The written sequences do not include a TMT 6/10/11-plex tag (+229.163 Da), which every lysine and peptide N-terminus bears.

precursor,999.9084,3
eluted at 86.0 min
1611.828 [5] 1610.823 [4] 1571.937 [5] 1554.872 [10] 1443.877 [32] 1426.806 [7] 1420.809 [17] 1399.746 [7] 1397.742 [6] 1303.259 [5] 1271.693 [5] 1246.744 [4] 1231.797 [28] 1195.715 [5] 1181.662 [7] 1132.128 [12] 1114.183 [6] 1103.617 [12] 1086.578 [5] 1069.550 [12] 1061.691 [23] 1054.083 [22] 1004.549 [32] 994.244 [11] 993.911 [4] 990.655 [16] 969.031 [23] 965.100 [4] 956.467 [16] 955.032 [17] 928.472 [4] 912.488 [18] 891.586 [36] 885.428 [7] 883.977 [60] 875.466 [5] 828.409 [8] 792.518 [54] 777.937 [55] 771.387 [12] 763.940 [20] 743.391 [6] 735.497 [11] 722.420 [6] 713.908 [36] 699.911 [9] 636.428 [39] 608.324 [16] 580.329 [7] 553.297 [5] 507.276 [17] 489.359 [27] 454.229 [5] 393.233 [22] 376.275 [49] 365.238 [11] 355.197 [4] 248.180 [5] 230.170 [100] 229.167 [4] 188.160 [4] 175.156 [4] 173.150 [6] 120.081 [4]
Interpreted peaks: {"376.275": "y1 +K", "489.359": "y2 +L", "636.428": "y3 +F", "735.497": "y4 +V", "792.518": "y5 +G", "891.586": "y6 +V", "990.655": "y7 +V", "1061.691": "y8 +A", "1231.797": "y10 +GI", "1443.877": "y12 +PD", "1571.937": "y13 +Q", "965.100": "y14(2+) +K", "1114.183": "y18(2+)", "1195.715": "y19(2+) +Y", "1303.259": "y21(2+) +NT", "393.233": "b1 +Y", "507.276": "b2 +N", "608.324": "b3 +T", "771.387": "b4 +Y", "828.409": "b5 +G", "885.428": "b6 +G", "956.467": "b7 +A", "1069.550": "b8 +L", "1426.806": "b9 +K", "713.908": "b9(2+)", "1554.872": "b10 +Q", "777.937": "b10(2+)", "883.977": "b12(2+) +PD", "912.488": "b13(2+) +G", "969.031": "b14(2+) +I", "1004.549": "b15(2+) +A", "1054.083": "b16(2+) +V", "1103.617": "b17(2+) +V", "1132.128": "b18(2+) +G", "1181.662": "b19(2+) +V", "875.466": "b12-17(2+)", "365.238": "a1", "580.329": "a3", "743.391": "a4", "928.472": "a7", "993.911": "parent-18(3+)", "994.244": "parent-17(3+)", "454.229": "int. PDGIA", "553.297": "int. PDGIAV", "120.081": "imm. F", "230.170": "tag ion"}
Putative peptide: YNTYGGALKQPDGIAVVGVFLK, probability 0.99
Modifications: only the fixed ones
Chemical formula: C132[13C]12H228N29[15N]3O36
Calculated monoisotopic mass: 2996.7308 Da
Share of listed intensity explained: 87%
Backbone bonds with an ion: 20 of 21
Order not shown by the fragments: P11-D12

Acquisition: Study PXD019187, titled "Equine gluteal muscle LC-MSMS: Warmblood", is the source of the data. The sample was obtained from Equus caballus. The digesting enzyme was trypsin. Instrument for these spectra: Q Exactive HF.